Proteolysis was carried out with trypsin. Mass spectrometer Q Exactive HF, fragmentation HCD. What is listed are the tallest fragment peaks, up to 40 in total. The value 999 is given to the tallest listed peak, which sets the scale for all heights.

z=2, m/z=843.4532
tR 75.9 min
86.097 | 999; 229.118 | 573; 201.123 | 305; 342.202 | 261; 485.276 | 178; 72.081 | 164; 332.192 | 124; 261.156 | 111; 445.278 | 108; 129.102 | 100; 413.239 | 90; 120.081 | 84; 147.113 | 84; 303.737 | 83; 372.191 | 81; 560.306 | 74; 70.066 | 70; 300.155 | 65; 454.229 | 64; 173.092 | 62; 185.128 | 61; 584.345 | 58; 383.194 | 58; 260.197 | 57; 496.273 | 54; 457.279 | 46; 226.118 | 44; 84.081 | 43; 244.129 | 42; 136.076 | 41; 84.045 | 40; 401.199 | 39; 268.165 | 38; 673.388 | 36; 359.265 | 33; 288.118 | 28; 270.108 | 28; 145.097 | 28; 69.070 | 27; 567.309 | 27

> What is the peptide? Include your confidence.
- DLIATAGEELLDLANK [99%]

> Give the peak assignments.
147.113 -> y1; 261.156 -> y2; 332.192 -> y3; 445.278 -> y4; 560.306 -> y5; 673.388 -> y6; 229.118 -> b2; 342.202 -> b3; 413.239 -> b4; 129.102 -> y1-H2O; 244.129 -> y2-NH3; 496.273 -> b5-H2O; 567.309 -> b6-H2O; 201.123 -> a2; 145.097 -> AT-CO internal; 173.092 -> AT internal; 185.128 -> IA internal; 300.155 -> DLA internal; 84.045 -> immonium E-H2O; 84.081 -> immonium K-NH3; 86.097 -> immonium L/I

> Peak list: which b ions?
b2, b3 and b4.

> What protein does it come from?
Homoserine dehydrogenase (R53137_KAKDMLNK_00611, A0ABM9MSN3), residues 105 to 120; number of other genes with the same peptide: 1.

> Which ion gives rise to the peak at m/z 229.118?
The annotation at m/z 229.118 is b2, which stands for the first 2 residues (DL), charge 1+.

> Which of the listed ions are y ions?
y1, y2, y3, y4, y5 and y6.